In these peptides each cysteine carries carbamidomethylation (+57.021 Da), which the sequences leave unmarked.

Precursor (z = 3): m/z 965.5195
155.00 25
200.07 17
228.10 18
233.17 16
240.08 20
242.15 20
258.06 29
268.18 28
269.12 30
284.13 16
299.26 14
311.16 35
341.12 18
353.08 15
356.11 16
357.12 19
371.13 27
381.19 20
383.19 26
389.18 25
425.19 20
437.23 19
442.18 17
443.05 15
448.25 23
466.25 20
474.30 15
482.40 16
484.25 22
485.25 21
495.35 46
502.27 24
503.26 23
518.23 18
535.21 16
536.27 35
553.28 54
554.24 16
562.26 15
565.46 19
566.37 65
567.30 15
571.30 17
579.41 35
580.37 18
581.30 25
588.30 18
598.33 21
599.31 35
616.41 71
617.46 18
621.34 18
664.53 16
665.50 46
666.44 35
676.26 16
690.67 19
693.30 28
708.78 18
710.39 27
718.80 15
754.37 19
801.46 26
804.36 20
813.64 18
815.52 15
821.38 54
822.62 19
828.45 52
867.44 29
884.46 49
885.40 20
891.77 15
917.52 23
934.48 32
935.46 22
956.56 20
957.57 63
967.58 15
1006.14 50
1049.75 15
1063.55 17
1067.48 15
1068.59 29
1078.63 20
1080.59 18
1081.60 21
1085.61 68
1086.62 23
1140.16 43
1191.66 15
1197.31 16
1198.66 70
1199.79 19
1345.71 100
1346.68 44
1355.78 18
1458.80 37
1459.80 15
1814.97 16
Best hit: ISTSLNPGNPVNNQIFLQEYVANLLK[Label:13C(6)15N(2)] (99%)
PTMs: a heavy SILAC label on K26; Mass error: -2.2 ppm; Bonds covered: 17 of 25; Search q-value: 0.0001; Organism: Homo sapiens; Stretches of unproven order: I1-S4, P7-N9, P10-V11, N12-Q14
What each peak is: {"y1 +K[Label:13C(6)15N(2)]": 155.00, "y2 +L": 268.18, "y3 +L": 381.19, "y4 +N": 495.35, "y5 +A": 566.37, "y6 +V": 665.50, "y7 +Y": 828.45, "y8 +E": 957.57, "y9 +Q": 1085.61, "y10 +L": 1198.66, "y11 +F": 1345.71, "y12 +I": 1458.80, "y15 +NNQ": 1814.97, "y17++ +PV": 1006.14, "y20++ +PGN": 1140.16, "y21++ +N": 1197.31, "b4": 389.18, "b5 +L": 502.27, "b6 +N": 616.41, "b9 +PGN": 884.46, "b11 +PV": 1080.59, "b14++ +NNQ": 718.80, "y9-NH3": 1068.59, "b3-H2O": 284.13, "b4-H2O": 371.13, "b5-H2O": 484.25, "b6-H2O": 598.33, "b6-NH3": 599.31, "b9-NH3": 867.44, "b22-H2O++": 1191.66, "a5": 474.30, "a6": 588.30, "b11-NH3 or y18++": 1063.55, "y5 iso1": 567.30, "b6 iso1": 617.46, "b9 iso1": 885.40, "y9 iso1": 1086.62, "y10 iso1": 1199.79, "y11 iso1": 1346.68, "y12 iso1": 1459.80}

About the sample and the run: The sample analysed here came from Homo sapiens. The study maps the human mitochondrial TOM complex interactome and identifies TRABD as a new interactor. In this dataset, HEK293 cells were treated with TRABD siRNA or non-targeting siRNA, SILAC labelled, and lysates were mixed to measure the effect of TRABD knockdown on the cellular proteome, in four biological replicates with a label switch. Protease: trypsin. MS/MS on Orbitrap Ascend, fragmentation by HCD. Fragments were measured at unit resolution, so match them within 0.5 m/z.